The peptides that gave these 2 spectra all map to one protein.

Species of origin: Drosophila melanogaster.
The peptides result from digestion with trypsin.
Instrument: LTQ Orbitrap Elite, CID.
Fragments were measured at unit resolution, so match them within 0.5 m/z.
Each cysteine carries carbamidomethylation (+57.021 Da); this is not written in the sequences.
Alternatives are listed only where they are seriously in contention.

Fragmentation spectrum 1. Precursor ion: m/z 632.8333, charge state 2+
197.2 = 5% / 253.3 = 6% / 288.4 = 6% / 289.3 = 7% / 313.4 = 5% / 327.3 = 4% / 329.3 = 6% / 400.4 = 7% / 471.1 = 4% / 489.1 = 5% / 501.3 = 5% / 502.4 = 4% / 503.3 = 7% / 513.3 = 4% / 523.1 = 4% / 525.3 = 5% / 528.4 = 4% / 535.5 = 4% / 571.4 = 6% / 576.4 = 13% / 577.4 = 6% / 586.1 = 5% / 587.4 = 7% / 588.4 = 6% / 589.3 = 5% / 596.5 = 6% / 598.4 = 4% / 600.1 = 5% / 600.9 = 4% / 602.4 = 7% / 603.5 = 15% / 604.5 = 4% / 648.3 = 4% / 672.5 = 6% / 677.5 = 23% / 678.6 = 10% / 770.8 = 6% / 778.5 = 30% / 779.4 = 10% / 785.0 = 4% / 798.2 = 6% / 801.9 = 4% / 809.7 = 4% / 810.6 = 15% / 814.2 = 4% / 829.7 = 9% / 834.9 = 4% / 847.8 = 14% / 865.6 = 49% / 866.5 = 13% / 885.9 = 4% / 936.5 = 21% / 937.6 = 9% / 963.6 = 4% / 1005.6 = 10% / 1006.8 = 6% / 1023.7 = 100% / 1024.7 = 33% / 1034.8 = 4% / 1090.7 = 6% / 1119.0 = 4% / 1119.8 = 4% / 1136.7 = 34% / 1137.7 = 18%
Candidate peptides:
1. KLSASTTSWQR, 99%
Interpreted peaks: 576.4: y4 | 677.5: y5 | 778.5: y6 | 865.6: y7 | 936.5: y8 | 1023.7: y9 | 1136.7: y10 | 329.3: b3 | 400.4: b4 | 1090.7: b10 | 1005.6: y9-H2O | 571.4: b6-NH3 | 672.5: b7-NH3 | 577.4: y4 M+1 | 678.6: y5 M+1 | 779.4: y6 M+1 | 866.5: y7 M+1 | 937.6: y8 M+1 | 1006.8: y9-H2O M+1 | 1024.7: y9 M+1 | 1137.7: y10 M+1

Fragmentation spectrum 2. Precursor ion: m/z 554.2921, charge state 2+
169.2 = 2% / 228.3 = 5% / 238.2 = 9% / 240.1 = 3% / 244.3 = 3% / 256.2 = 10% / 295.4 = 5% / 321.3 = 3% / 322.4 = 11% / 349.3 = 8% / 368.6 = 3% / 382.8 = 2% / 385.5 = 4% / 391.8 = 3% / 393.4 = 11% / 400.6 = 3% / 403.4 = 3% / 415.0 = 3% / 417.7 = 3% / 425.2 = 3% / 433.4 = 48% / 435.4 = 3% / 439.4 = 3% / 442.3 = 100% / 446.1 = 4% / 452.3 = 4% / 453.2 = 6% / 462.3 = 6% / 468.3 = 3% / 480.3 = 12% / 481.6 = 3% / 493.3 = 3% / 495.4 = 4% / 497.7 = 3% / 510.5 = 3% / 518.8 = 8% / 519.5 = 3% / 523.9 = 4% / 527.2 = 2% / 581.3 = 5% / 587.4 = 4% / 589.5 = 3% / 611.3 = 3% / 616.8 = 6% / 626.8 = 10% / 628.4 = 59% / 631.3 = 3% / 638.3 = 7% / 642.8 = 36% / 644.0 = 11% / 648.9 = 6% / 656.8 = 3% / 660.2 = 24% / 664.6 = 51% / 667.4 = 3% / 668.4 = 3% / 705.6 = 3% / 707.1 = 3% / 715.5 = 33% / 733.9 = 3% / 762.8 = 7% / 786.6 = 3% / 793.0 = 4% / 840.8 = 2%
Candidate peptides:
1. [-17.0265]-QLPASPQQQK, 95%
Interpreted peaks: 403.4: y3 | 628.4: y5 | 715.5: y6 | 786.6: y7 | 442.3: y8^2 | 322.4: b3 | 393.4: b4 | 480.3: b5 | 705.6: b7 | 433.4: y8-H2O^2 | 462.3: b5-H2O | 452.3: a5

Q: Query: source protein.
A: LP18708p (nocte, Q9W2U7).